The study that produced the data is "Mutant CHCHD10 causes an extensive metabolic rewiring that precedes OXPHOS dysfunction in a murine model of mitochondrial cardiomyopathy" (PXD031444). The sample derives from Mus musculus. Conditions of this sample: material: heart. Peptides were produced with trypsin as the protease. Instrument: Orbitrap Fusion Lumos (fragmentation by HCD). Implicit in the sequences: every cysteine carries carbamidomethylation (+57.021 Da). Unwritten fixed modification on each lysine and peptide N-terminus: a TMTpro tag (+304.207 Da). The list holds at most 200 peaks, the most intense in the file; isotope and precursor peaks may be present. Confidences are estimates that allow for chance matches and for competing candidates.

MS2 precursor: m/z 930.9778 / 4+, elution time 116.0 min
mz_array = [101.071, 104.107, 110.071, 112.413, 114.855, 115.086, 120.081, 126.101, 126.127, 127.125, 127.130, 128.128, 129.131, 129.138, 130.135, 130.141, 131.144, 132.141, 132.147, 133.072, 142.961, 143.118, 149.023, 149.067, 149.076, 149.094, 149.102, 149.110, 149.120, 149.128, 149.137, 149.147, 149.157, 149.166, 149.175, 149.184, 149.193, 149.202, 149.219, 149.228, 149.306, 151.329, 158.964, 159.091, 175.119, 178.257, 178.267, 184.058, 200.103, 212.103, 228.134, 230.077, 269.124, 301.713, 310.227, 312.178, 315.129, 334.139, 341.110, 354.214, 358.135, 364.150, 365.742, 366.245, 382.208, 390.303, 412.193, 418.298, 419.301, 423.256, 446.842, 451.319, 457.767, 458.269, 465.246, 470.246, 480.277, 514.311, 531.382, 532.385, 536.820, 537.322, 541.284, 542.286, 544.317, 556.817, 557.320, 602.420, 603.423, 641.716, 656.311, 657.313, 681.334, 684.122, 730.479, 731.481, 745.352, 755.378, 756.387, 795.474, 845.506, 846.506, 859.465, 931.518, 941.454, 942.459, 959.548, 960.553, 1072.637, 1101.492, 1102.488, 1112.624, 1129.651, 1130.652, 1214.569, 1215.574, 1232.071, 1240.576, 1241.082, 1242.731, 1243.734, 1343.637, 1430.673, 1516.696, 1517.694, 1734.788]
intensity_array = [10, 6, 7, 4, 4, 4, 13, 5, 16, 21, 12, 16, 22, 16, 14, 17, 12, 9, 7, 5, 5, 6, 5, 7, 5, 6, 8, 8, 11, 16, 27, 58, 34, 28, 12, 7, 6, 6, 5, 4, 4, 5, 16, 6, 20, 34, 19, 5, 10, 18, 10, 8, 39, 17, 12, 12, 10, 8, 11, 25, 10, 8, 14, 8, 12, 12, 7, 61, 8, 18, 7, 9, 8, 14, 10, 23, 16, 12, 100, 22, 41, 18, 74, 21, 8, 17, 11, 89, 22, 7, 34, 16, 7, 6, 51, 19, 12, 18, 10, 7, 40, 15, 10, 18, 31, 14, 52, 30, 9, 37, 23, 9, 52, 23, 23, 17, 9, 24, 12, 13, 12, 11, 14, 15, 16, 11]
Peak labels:
b2	531.38
b3	602.42
y5	541.28
b1	418.30
b6	959.55
b8	1129.65
b4	730.48
b5	845.51
internal-PNG	269.12
y9	1101.49
y6	656.31
y8	941.45
b6 13C	960.55
y4	470.25
y10	1214.57
y9 13C	1102.49
b8 13C	1130.65
b3 13C	603.42
b2 13C	532.39
tag reporter	129.13
y5 13C	542.29
tag reporter	127.13
y1	175.12
b4 13C	731.48
y7	755.38
internal-PN	212.10
y10 13C	1215.57
tag reporter	130.14
tag reporter	128.13
tag reporter	129.14
y6 13C	657.31
tag reporter	126.13
y13 13C	1517.69
b5 13C	846.51
y13	1516.70
tag reporter	130.14
y8 13C	942.46
F immonium	120.08
b9	1242.73
b9 13C	1243.73
a1	390.30
y2	312.18
internal-GLPN	382.21
tag reporter	131.14
tag reporter	127.13
y15	1734.79
y7 13C	756.39
Q immonium	101.07
internal-AQD	315.13
internal-NL	228.13
internal-QDN	358.14
internal-AQ	200.10
b8-NH3	1112.62
tag reporter	132.14
b7	1072.64
internal-DN	230.08
internal-FDA	334.14
b1 13C	419.30
internal-TFD	364.15
tag reporter	132.15
H immonium	110.07
W immonium	159.09
Suggested sequence: ILAQDNLGLPNGLTFDAFSSQLCWVDAGTHR (99%)
Modifications: only the fixed ones; Monoisotopic mass: 3719.8691 Da; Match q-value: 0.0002; Protein: Nidogen-1 (Nid1, P10493); Organism: Mus musculus; Order not fixed by the main ion series: P10-D16, A17-F18, S19-Q21, G28-T29